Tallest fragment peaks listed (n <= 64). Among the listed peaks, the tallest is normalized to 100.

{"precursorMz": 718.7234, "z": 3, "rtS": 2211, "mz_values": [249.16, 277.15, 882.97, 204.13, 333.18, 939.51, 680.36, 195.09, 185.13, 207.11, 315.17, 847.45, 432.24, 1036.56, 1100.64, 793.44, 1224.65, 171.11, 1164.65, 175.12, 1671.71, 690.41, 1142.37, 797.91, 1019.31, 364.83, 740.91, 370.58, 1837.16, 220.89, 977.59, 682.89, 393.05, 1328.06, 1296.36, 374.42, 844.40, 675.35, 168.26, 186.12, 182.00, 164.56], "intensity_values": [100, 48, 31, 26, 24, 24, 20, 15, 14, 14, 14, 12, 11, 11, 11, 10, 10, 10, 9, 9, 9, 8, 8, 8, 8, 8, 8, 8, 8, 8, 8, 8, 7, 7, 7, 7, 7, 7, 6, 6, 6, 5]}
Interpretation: YLIAVDDSLKDKITFVEGK
Assignment confidence: 99%
Runners-up: nothing close
Modified residues: none
Calculated mass: 2153.1620 Da
Bond coverage: 12 of 18
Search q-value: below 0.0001
From protein: Acyl-CoA reductase (Fjoh_2463, A5FH29)
Residues: 138-156
Observed mass: 2153.148 Da
Order taken from the database: Y1-L2, S8-L9, D11-K12, T14-F15, G18-K19
Assigned peaks:
  171.11 internal AV
  185.13 internal IA
  186.12 y2-H2O
  204.13 y2
  249.16 a2
  277.15 b2
  315.17 y3-H2O
  333.18 y3
  432.24 y4
  680.36 y6
  682.89 y12^2+
  793.44 y7
  797.91 y14^2+
  847.45 y15^2+
  882.97 y16^2+
  939.51 y17^2+
  1036.56 y9
  1164.65 y10

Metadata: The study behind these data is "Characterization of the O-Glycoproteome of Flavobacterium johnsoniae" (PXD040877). Organism(s): Flavobacterium johnsoniae UW101. Experimental condition: strain: UW101; material: soluble fraction; extract: SDS-PAGE gel bands, trypsin digest. Digestion protease: trypsin. MS used: Orbitrap Fusion Lumos.